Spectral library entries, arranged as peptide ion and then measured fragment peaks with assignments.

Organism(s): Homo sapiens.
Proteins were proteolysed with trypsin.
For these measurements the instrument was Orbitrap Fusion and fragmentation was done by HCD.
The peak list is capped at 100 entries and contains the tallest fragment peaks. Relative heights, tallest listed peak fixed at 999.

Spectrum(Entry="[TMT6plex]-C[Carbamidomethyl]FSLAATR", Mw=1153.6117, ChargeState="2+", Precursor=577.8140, peak_list=[(101.071,27),(102.055,63),(110.071,236),(112.087,55,"Imm-R-NH3"),(115.087,33),(116.070,43),(120.081,176,"Imm-F"),(136.076,73),(144.077,26),(158.092,122,"y1-NH3"),(159.092,37),(173.092,48),(173.128,26),(173.459,185),(175.119,502,"y1"),(176.160,44),(183.149,104),(188.160,40),(211.145,62),(213.087,50),(230.170,460,"tag ion"),(248.181,290),(259.140,129,"y2-NH3"),(272.172,54),(276.166,31,"y2"),(284.124,40),(300.190,30),(303.649,35),(330.177,65,"y3-NH3"),(343.242,69),(347.204,31,"y3"),(358.228,100),(362.206,96,"a1"),(365.238,103),(376.276,278),(390.201,171,"b1"),(392.186,28),(404.714,49),(418.242,40,"y4"),(447.314,51),(464.782,26),(471.313,118),(475.344,288),(488.341,32),(490.264,49),(505.238,37),(509.274,30,"a2"),(510.305,28),(528.355,27),(532.309,49),(537.269,89,"b2"),(546.796,26),(555.304,26),(555.801,95),(568.809,117,"p-H2O^2"),(572.330,33),(584.374,35),(588.429,105),(596.308,28,"a3"),(599.371,188),(606.293,44,"b3-H2O"),(610.332,70),(616.399,35),(618.359,93,"y6"),(621.872,44),(624.302,208,"b3"),(645.316,27),(667.379,34),(670.409,117),(685.482,313),(690.331,26),(702.364,57),(709.390,33,"a4"),(719.377,44,"b4-H2O"),(737.386,302,"b4"),(765.427,216,"y7"),(779.445,48),(780.433,47,"a5"),(787.439,29),(787.943,33),(788.449,54),(799.452,122),(808.424,378,"b5"),(815.449,28),(851.463,31,"a6"),(879.461,313,"b6"),(882.491,71),(884.496,51),(900.500,54),(925.457,214),(936.487,30),(952.502,34),(962.489,26,"b7-H2O"),(979.479,65),(980.508,106,"b7"),(982.479,39),(996.494,557),(997.494,999),(1000.501,380),(1029.542,118)])
Posterior probability: 0.99

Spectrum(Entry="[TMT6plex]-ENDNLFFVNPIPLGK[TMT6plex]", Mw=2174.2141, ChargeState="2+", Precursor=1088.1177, peak_list=[(120.081,41,"Imm-F"),(120.957,12),(146.961,11),(173.149,11),(173.459,144),(183.149,18),(230.170,165,"tag ion"),(325.187,13,"internal-NPI"),(331.217,18,"a1"),(359.212,45,"b1"),(361.188,16,"internal-FVN"),(376.275,82,"y1"),(433.297,142,"y2"),(473.257,30,"b2"),(481.744,21),(488.317,11),(490.282,11),(516.299,12),(546.381,16,"y3"),(555.278,24),(574.374,11),(588.283,222,"b3"),(605.311,14),(625.424,21,"y4-H2O"),(642.433,32),(643.434,999,"y4"),(674.330,15,"a4"),(679.885,15),(702.325,145,"b4"),(756.518,26,"y5"),(787.416,92,"a5"),(798.386,10,"b5-NH3"),(815.410,230,"b5"),(853.571,292,"y6"),(934.483,55,"a6"),(945.454,14,"b6-NH3"),(950.588,20,"y7-NH3"),(961.486,16),(962.479,335,"b6"),(967.614,169,"y7"),(978.583,14),(1066.686,53,"y8"),(1071.096,14),(1077.656,14),(1079.108,27,"p-H2O^2"),(1079.603,101,"p-NH3^2"),(1081.552,62,"a7"),(1092.528,22,"b7-NH3"),(1109.546,324,"b7"),(1180.621,32,"a8"),(1191.594,17,"b8-NH3"),(1208.614,244,"b8"),(1213.750,73,"y9"),(1277.638,22),(1294.664,30,"a9"),(1304.650,13,"b9-H2O"),(1305.639,41,"b9-NH3"),(1322.657,314,"b9"),(1358.763,25),(1360.821,49,"y10"),(1419.707,47,"b10"),(1487.774,11),(1488.762,11),(1504.794,32,"a11"),(1515.757,25,"b11-NH3"),(1532.793,107,"b11"),(1587.944,31,"y12"),(1929.516,14),(1946.043,11)])
Posterior probability: 0.99